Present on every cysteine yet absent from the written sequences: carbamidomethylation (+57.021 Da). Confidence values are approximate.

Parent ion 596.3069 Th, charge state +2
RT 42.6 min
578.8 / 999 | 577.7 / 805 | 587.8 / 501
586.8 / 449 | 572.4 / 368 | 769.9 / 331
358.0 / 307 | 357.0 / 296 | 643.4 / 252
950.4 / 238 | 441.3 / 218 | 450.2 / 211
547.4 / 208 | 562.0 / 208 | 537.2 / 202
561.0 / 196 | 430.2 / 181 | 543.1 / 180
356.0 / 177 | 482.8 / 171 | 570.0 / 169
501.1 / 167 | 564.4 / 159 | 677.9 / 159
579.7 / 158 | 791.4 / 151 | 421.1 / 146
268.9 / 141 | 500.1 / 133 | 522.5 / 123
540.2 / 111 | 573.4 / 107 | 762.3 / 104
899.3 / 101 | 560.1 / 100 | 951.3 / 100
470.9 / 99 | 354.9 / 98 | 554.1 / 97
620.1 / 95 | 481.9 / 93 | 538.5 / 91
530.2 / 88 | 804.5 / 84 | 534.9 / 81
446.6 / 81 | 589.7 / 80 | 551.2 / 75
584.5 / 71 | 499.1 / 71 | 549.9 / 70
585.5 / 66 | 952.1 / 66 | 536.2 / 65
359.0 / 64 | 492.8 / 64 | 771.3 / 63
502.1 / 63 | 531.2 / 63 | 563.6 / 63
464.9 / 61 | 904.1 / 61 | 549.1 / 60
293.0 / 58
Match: YEQQAAAAALR [0.99]
Modifications: none
Chemical formula: C51H82N16O17
Theoretical neutral mass: 1190.6044 Da
Mass error: -4.3 ppm
Backbone bonds with an ion: 6 of 10
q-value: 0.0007
Order not shown by the fragments: Y1-E2, A8-R11
Peak assignments:
578.8 / 999 ? | 577.7 / 805 ? | 587.8 / 501 p-H2O++
586.8 / 449 ? | 572.4 / 368 y(6) | 769.9 / 331 ?
358.0 / 307 ? | 357.0 / 296 ? | 643.4 / 252 y(7)
950.4 / 238 ? | 441.3 / 218 ? | 450.2 / 211 ?
547.4 / 208 ? | 562.0 / 208 ? | 537.2 / 202 ?
561.0 / 196 ? | 430.2 / 181 y(4) | 543.1 / 180 ?
356.0 / 177 ? | 482.8 / 171 ? | 570.0 / 169 ?
501.1 / 167 y(5) | 564.4 / 159 ? | 677.9 / 159 ?
579.7 / 158 ? | 791.4 / 151 ? | 421.1 / 146 b(3)
268.9 / 141 ? | 500.1 / 133 ? | 522.5 / 123 ?
540.2 / 111 ? | 573.4 / 107 y(6) M+1 | 762.3 / 104 b(7)
899.3 / 101 y(9) | 560.1 / 100 ? | 951.3 / 100 ?
470.9 / 99 ? | 354.9 / 98 ? | 554.1 / 97 ?
620.1 / 95 b(5) | 481.9 / 93 ? | 538.5 / 91 ?
530.2 / 88 ? | 804.5 / 84 ? | 534.9 / 81 ?
446.6 / 81 ? | 589.7 / 80 ? | 551.2 / 75 ?
584.5 / 71 ? | 499.1 / 71 ? | 549.9 / 70 ?
585.5 / 66 ? | 952.1 / 66 ? | 536.2 / 65 ?
359.0 / 64 ? | 492.8 / 64 ? | 771.3 / 63 y(8)
502.1 / 63 y(5) M+1 | 531.2 / 63 ? | 563.6 / 63 ?
464.9 / 61 ? | 904.1 / 61 ? | 549.1 / 60 b(4)
293.0 / 58 b(2)

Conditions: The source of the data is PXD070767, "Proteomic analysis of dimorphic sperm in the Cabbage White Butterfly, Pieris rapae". Source species: Pieris rapae rapae. Experimental condition: health: wild-caught adult male. The protease here was trypsin. Spectra were recorded on Orbitrap Fusion Lumos using CID fragmentation. MS2 resolution: low (0.5 m/z tolerance).